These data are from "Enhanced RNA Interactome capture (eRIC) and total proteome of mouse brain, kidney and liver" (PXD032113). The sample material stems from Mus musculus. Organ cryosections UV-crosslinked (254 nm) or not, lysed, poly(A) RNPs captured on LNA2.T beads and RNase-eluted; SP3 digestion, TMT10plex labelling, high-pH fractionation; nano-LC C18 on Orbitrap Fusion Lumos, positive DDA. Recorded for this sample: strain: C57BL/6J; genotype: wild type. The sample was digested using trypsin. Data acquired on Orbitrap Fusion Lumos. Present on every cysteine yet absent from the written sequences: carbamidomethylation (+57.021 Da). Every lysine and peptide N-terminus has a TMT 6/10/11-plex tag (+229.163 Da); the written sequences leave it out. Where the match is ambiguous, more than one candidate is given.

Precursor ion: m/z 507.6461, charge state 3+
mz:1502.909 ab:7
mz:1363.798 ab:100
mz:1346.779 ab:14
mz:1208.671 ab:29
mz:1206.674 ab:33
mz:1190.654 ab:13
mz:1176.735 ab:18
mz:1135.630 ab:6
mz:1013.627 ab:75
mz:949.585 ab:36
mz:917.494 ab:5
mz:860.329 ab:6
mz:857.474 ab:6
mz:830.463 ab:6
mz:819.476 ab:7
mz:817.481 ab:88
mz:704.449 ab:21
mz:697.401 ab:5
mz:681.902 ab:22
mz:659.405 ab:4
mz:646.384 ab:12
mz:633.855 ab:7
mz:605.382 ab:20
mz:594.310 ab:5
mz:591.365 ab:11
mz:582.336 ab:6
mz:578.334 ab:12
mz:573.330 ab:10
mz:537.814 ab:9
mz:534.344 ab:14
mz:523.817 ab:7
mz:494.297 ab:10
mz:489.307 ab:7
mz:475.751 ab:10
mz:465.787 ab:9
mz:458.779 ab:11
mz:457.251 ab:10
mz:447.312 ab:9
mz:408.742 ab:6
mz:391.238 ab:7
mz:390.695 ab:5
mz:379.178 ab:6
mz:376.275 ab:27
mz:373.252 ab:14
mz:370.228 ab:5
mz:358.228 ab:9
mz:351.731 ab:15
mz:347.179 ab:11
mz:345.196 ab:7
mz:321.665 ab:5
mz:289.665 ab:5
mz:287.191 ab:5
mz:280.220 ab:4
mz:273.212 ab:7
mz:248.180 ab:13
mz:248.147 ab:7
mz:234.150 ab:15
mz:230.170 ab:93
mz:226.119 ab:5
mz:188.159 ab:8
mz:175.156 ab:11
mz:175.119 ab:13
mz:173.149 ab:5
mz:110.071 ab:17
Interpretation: DKDVASAK - 0.99
Matched intensity: 36%
Cleavages seen: 7 of 7
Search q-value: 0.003
Species: Mus musculus
Specificity: one end was not made by the enzyme
Peak assignments:
230.170,tag ion
345.196,b_1
351.731,b_2(2+)
376.275,y_1
447.312,y_2
458.779,b_4(2+)
494.297,b_5(2+)
534.344,y_3
537.814,b_6(2+)
573.330,b_7(2+)
605.382,y_4
704.449,y_5
817.481,b_3
819.476,y_6
1176.735,y_7